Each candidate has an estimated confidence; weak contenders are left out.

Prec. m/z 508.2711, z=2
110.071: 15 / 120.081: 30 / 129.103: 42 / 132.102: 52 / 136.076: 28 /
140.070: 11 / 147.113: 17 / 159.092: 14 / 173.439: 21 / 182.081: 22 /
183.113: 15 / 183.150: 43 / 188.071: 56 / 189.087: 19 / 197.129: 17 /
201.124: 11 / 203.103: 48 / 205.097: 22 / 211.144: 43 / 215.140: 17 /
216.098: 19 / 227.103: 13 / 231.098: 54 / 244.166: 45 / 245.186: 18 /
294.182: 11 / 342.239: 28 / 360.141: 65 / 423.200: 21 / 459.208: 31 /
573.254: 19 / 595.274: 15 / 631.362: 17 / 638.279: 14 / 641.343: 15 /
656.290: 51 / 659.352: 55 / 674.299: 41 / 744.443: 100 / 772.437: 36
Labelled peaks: y1 at 132.10; y2 at 245.19; y3 at 342.24; b2 at 231.10; b3 at 360.14; b4 at 459.21; b5 at 573.25; b6 at 674.30; b6-H2O at 656.29; a2 at 203.10
Shortlist:
1) TEEVNTPLI (confident, 99%)
Modified residues: none
Molecular formula: C44H74N10O17
Theoretical neutral mass: 1014.5233 Da
Matched intensity: 34%
Bonds covered: 7 of 8
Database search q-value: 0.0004
Protein match: GPI ethanolamine phosphate transferase 2, catalytic subunit (PIGG, Q5H8A4)
Neutral mass: 1014.528 Da

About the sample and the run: The sample analysed here came from Homo sapiens. Sample preparation did not include digestion with a protease. Run on Orbitrap Fusion.